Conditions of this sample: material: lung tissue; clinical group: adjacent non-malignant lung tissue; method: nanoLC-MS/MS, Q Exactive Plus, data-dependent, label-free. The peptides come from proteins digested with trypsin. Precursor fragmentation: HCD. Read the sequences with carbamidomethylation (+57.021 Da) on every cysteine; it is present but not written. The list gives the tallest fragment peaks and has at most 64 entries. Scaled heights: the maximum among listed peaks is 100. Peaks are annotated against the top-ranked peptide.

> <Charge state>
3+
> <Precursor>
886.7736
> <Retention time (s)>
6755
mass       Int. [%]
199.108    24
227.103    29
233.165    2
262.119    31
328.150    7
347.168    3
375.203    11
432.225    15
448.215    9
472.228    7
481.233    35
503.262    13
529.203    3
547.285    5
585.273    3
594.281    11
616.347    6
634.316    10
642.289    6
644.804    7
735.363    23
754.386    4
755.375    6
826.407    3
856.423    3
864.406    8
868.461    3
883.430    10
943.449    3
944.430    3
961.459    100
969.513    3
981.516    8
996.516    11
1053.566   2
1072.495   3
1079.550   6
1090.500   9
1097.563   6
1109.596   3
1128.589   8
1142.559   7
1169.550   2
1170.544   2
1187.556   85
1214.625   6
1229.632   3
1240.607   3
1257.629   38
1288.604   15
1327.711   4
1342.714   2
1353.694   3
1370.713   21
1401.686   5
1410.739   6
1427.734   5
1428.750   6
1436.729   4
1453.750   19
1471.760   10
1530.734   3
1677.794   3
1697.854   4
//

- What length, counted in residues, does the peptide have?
  24 residues.

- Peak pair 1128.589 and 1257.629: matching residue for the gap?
  Spacing 129.040 -> glutamate (E), residue mass 129.043.

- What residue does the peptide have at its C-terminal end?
  Residue: arginine (R).

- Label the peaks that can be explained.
  347.17 -> y(3) | 448.22 -> y(4) | 547.29 -> y(5) | 634.32 -> y(6) | 735.36 -> y(7) | 864.41 -> y(8) | 961.46 -> y(9) | 481.23 -> y(9) 2+ | 1090.50 -> y(10) | 1187.56 -> y(11) | 594.28 -> y(11) 2+ | 1288.60 -> y(12) | 644.80 -> y(12) 2+ | 1401.69 -> y(13) | 1530.73 -> y(14) | 1677.79 -> y(15) | 1142.56 -> y(21) 2+ | 262.12 -> b(2) | 375.20 -> b(3) | 432.23 -> b(4) | 503.26 -> b(5) | 616.35 -> b(6) | 981.52 -> b(9) | 1128.59 -> b(10) | 1257.63 -> b(11) | 1370.71 -> b(12) | 1471.76 -> b(13) | 1697.85 -> b(15) | 943.45 -> y(9)-H2O | 944.43 -> y(9)-NH3 | 472.23 -> y(9)-H2O 2+ | 1072.50 -> y(10)-H2O | 1169.55 -> y(11)-H2O | 585.27 -> y(11)-H2O 2+ | 1453.75 -> b(13)-H2O | 1229.63 -> a(11) | 1342.71 -> a(12) | 199.11 -> int(TP) | 227.10 -> int(PE) | 328.15 -> int(TPE) | 529.20 -> int(DHFE) | 1170.54 -> y(11)-H2O 13C

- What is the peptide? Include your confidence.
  {"[Carbamyl]-AFLGALLDHFEITPEPETSVTGDR": "99%"}

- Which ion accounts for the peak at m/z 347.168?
  The signal at m/z 347.168 corresponds to y(3), namely the last 3 residues (GDR), charge 1+.

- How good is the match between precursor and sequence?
  Expected m/z 886.7730; deviation +0.6 ppm.

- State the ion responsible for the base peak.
  At m/z 961.459: y(9), corresponding to the last 9 residues (PETSVTGDR), charge 1+.

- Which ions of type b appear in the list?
  b2, b3, b4, b5, b6, b9, b10, b11, b12, b13 and b15.